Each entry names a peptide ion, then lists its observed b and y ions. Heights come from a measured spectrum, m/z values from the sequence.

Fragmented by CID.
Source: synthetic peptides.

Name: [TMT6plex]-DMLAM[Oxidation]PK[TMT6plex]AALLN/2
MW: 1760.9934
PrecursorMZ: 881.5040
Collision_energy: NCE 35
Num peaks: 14
345.197 235 b1
476.238 176 b2
589.322 294 b3
631.356 118 b7(2+)
660.359 353 b4
666.875 176 b8(2+)
702.393 470 b9(2+)
758.935 705 b10(2+)
807.394 411 b5
815.477 999 b11(2+)
955.614 470 y7
1102.649 118 y8
1173.686 118 y9
1417.811 59 y11

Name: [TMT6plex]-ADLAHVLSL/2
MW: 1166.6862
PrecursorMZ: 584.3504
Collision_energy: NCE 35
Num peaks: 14
219.134 20 y2
332.218 20 y3
369.211 759 b5(2+)
416.234 50 b2
418.745 999 b6(2+)
431.286 10 y4
475.287 659 b7(2+)
518.803 460 b8(2+)
529.318 10 b3
568.345 20 y5
600.355 140 b4
737.414 130 b5
752.466 20 y7
836.483 80 b6

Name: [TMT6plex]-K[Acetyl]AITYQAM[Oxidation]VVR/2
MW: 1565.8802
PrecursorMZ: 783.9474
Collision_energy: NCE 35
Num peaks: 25
274.187 60 y2
360.197 10 y6(2+)
373.256 90 y3
400.276 999 b1
471.313 619 b2
488.787 100 b6(2+)
520.291 40 y4
524.305 400 b7(2+)
548.795 30 y9(2+)
584.397 839 b3
591.328 70 y5
597.823 260 b8(2+)
647.357 50 b9(2+)
685.445 480 b4
696.892 30 b10(2+)
848.508 180 b5
882.450 240 y7
976.567 300 b6
983.498 500 y8
1047.604 290 b7
1096.582 340 y9
1167.619 649 y10
1194.639 130 b8
1293.707 100 b9
1392.776 160 b10

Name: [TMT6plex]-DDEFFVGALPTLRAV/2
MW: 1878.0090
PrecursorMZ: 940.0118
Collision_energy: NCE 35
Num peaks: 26
345.224 599 y3
458.309 40 y4
460.224 609 b2
559.356 20 y5
589.267 410 b3
656.409 649 y6
710.403 20 y13(2+)
736.335 470 b4
767.917 20 y14(2+)
769.493 260 y7
840.530 210 y8
845.954 500 b13(2+)
881.472 230 b14(2+)
883.404 759 b5
897.552 969 y9
982.472 509 b6
996.620 460 y10
1039.493 310 b7
1110.531 789 b8
1143.688 410 y11
1223.615 859 b9
1290.757 440 y12
1320.667 40 b10
1419.799 649 y13
1421.715 70 b11
1534.826 999 y14

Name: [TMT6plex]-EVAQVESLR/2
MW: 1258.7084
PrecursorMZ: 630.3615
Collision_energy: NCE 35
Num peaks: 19
252.642 30 y4(2+)
288.203 40 y2
359.213 330 b1
366.206 20 y6(2+)
375.235 470 y3
401.725 30 y7(2+)
451.259 30 y8(2+)
458.281 300 b2
504.278 100 y4
529.318 310 b3
603.346 200 y5
657.377 480 b4
731.405 110 y6
756.445 280 b5
802.442 360 y7
885.488 659 b6
901.510 400 y8
972.520 999 b7
1085.604 180 b8

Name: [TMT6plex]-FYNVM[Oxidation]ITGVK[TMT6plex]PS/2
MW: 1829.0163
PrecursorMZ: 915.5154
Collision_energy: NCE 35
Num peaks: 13
377.239 50 b1
540.302 50 b2
560.361 50 y3
654.345 100 b3
716.450 100 y5
753.413 150 b4
814.468 999 b10(2+)
817.498 150 y6
862.994 50 b11(2+)
930.582 50 y7
1013.533 200 b6
1077.618 50 y8
1270.670 100 b9

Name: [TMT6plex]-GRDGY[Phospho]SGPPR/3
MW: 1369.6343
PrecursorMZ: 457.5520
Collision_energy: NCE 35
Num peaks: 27
175.119 170 y1
185.116 100 y3(2+)
213.627 30 y4(2+)
222.150 180 b2(2+)
257.143 40 y5(2+)
272.172 90 y2
279.664 999 b3(2+)
287.192 50 b1
308.174 200 b4(2+)
369.224 370 y3
378.657 90 y6(2+)
407.168 240 y7(2+)
426.246 460 y4
429.689 370 b5(2+)
443.293 300 b2
464.682 70 y8(2+)
473.205 599 b6(2+)
501.716 769 b7(2+)
513.278 340 y5
542.732 60 y9(2+)
550.242 460 b8(2+)
558.320 110 b3
598.769 370 b9(2+)
756.308 190 y6
813.329 340 y7
928.356 20 y8
1002.424 20 b7

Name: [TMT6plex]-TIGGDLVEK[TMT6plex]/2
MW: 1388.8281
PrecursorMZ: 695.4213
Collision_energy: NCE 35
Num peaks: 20
331.218 270 b1
359.239 20 y4(2+)
376.276 390 y1
416.753 140 y5(2+)
444.302 260 b2
445.263 30 y6(2+)
501.323 130 b3
505.318 260 y2
530.316 20 y8(2+)
558.345 70 b4
604.387 170 y3
673.372 999 b5
717.471 809 y4
786.456 150 b6
832.498 40 y5
885.524 220 b7
889.519 110 y6
946.541 420 y7
1014.567 260 b8
1059.625 300 y8

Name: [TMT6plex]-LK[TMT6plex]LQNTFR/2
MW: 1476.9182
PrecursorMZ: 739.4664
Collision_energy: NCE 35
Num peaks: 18
322.187 156 y2
343.254 156 b1
423.235 144 y3
471.331 205 b4(2+)
528.352 205 b5(2+)
537.278 193 y4
568.343 253 y7(2+)
578.876 686 b6(2+)
652.411 999 b7(2+)
665.337 120 y5
700.512 722 b2
778.421 421 y6
813.596 169 b3
941.655 205 b4
1055.698 169 b5
1135.678 385 y7
1156.745 156 b6
1303.814 759 b7